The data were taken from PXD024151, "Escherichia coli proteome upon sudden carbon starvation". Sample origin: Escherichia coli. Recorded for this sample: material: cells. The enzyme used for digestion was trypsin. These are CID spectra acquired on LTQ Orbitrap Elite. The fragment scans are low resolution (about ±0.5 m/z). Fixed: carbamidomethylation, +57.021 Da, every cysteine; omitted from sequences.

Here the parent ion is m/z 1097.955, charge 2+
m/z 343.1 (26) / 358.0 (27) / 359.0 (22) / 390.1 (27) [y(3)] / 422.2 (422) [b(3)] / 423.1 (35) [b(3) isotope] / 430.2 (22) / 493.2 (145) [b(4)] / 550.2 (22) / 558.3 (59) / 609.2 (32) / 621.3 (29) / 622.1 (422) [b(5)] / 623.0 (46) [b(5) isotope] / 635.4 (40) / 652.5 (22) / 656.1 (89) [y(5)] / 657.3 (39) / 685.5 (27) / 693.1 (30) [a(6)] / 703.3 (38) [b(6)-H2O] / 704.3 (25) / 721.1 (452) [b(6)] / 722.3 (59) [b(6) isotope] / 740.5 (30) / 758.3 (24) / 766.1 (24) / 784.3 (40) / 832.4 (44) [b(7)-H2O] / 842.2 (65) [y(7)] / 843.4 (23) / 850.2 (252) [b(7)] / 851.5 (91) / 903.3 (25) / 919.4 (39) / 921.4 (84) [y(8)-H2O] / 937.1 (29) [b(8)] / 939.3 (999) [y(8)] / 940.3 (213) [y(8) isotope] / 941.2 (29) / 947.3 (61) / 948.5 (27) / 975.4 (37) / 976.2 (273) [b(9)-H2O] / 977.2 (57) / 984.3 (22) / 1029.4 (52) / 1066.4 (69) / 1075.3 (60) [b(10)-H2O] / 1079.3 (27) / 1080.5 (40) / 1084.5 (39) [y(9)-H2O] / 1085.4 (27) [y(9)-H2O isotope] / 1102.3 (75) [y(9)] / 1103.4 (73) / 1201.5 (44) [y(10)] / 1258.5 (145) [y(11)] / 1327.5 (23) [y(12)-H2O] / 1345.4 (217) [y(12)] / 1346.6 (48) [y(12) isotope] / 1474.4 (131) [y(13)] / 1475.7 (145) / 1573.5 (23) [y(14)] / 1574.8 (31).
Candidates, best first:
1) (-17.03)-QYM(+15.99)AEVESGVYPGEEHSFH (90%)
Modifications: cyclisation to pyroglutamate on the N-terminus and oxidation on M3
Elemental formula: C97H131N23O34S
Share of listed intensity explained: 77%
Protein match: 3-methyl-2-oxobutanoate hydroxymethyltransferase (panB, Q8X929)
Precursor neutral mass: 2193.895 Da
Stretches of unproven order: Q1-M3, G13-E14, E15-H16, S17-H19